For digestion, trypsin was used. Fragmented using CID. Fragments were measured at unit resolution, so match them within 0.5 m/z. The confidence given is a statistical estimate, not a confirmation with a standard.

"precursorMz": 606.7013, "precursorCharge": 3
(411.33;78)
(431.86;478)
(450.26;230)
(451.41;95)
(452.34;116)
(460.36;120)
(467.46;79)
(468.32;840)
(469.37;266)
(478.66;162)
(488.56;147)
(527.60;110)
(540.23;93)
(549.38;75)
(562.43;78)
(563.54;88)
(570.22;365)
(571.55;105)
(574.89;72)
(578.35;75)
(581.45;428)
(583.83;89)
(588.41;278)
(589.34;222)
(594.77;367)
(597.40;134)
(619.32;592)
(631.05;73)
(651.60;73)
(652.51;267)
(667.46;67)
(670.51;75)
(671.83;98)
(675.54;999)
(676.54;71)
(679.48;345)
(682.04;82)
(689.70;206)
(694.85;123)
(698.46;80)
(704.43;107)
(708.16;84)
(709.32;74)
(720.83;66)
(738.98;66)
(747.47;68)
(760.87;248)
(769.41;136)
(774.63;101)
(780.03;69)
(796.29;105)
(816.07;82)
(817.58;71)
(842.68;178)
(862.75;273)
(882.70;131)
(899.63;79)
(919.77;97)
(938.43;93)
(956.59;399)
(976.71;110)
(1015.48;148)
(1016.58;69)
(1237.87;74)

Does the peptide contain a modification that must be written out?
Yes, as follows: a heavy SILAC label on R17.

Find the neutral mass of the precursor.
1817.082 Da, i.e. (m/z − 1.00728) × 3.

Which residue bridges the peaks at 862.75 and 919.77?
A difference of 57.02 is observed; it matches glycine (G), residue mass 57.02.

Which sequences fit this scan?
QLNIPIYGGPLALGLIR[Label:13C(6)15N(4)]
Confidence in the match: secure

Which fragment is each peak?
y3 at 411.33 | y4 at 468.32 | y5 at 581.45 | y6 at 652.51 | y8 at 862.75 | y8^2 at 431.86 | y9 at 919.77 | y9^2 at 460.36 | y10 at 976.71 | y11^2 at 570.22 | y13^2 at 675.54 | b6 at 679.48 | b7 at 842.68 | b8 at 899.63 | b9 at 956.59 | b10^2 at 527.60 | b11^2 at 583.83 | b12 at 1237.87 | b12^2 at 619.32 | b14^2 at 704.43 | b15^2 at 760.87 | b16^2 at 817.58 | y5-18 at 563.54 | y15-18^2 at 780.03 | b4-17 at 452.34 | b5-17 at 549.38 | b11-18^2 at 574.89

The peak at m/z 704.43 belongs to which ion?
You are looking at b14^2 at m/z 704.43, which corresponds to the first 14 residues (QLNIPIYGGPLALG), charge 2+.

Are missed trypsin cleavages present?
No, none.